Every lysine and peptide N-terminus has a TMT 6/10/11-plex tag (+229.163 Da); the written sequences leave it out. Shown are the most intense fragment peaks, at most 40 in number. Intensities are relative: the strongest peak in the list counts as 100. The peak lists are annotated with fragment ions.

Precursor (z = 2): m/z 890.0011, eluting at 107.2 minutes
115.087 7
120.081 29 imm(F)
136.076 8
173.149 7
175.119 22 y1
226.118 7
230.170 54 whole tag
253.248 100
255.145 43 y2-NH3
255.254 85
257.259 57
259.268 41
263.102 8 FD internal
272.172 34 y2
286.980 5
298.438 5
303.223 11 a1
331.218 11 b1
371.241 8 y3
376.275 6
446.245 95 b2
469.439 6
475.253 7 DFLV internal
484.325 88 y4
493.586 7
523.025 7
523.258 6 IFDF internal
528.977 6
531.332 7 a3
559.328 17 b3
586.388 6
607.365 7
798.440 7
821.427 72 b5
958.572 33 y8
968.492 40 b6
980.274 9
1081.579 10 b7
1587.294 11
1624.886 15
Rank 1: TDIFDFLVDIVPR, probability 99%
Chemical formula: C81[13C]4H132N17[15N]O23
Theoretical neutral mass: 1777.9817 Da
Share of listed intensity explained: 59%
Bond coverage: 10 of 12
Residues whose order the peaks leave open: F4-D5, V8-D9

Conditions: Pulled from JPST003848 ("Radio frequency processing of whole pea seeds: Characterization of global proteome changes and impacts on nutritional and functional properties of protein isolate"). The sample comes from Lathyrus oleraceus subsp. oleraceus. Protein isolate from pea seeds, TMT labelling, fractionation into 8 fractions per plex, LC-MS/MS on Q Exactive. Sample details: material: seed protein isolate. The peptides come from proteins digested with trypsin. The spectra were recorded on Q Exactive.